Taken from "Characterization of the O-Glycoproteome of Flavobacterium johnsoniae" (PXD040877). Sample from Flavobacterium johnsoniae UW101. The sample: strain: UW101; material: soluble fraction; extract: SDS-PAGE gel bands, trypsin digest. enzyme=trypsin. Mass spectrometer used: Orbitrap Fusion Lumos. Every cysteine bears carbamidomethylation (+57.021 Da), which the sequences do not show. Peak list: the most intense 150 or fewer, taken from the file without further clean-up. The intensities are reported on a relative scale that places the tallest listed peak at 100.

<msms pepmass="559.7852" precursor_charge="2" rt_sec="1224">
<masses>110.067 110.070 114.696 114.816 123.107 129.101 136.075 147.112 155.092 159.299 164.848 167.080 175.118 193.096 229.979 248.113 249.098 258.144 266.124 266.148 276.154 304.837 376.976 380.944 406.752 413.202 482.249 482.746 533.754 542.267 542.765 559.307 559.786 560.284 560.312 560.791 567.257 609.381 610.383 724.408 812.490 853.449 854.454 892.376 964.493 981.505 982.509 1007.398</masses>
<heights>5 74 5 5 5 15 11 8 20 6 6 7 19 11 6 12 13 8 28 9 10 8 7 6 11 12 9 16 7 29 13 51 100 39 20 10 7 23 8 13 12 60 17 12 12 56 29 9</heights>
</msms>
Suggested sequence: HQEDLAHIR, 99%
PTMs: none
Formula: C47H75N17O15
Calculated mass: 1117.5629 Da
Explained intensity: 60%
Bond coverage: 5 of 8
Source protein: Uncharacterized protein (Fjoh_0240, A5FNE0)
Species: Flavobacterium johnsoniae
Precursor neutral mass: 1117.556 Da
Order not shown by the fragments: L5-I8
What each peak is: [(110.070, "imm(H)"), (175.118, "y1"), (248.113, "b2-H2O"), (249.098, "b2-NH3"), (266.124, "b2"), (482.249, "y8-H2O++"), (482.746, "y8-NH3++"), (559.786, "prec++"), (560.284, "prec++ iso1"), (560.791, "prec++ iso2"), (609.381, "y5"), (610.383, "y5 iso1"), (724.408, "y6"), (853.449, "y7"), (854.454, "y7 iso1"), (981.505, "y8"), (982.509, "y8 iso1")]